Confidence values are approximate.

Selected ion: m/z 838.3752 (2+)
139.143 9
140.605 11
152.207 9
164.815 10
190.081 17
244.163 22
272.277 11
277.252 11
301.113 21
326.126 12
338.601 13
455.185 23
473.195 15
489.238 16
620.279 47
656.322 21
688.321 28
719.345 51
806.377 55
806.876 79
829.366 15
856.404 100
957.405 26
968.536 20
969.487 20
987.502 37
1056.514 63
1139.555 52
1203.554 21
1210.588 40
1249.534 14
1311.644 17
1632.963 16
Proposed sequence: DGQTAM(ox)SIHVMQGER
Confidence in the match: near certain, 99%
Alternative assignments: n/a
Formula: C66H110N22O25S2; Share of listed intensity explained: 77%; Bonds covered: 8 of 14; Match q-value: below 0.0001; Measured neutral mass: 1674.736 Da; Order not fixed by the main ion series: D1-Q3, T4-A5, Q12-R15
Peak labels:
b(3): 301.113
b(5)-H2O: 455.185
b(5): 473.195
y(4): 489.238
y(5): 620.279
y(12)-CH4SO++: 656.322
y(12)++: 688.321
y(6): 719.345
p-CH4SO++: 806.377
p-CH4SO++ M+1: 806.876
p-H2O++: 829.366
y(7): 856.404
b(9): 957.405
y(8): 969.487
y(9): 1056.514
y(10)-CH4SO: 1139.555
y(10): 1203.554
y(11)-CH4SO: 1210.588
y(12)-CH4SO: 1311.644

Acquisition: Proteins were proteolysed with trypsin. Setup: Orbitrap Fusion Lumos, HCD.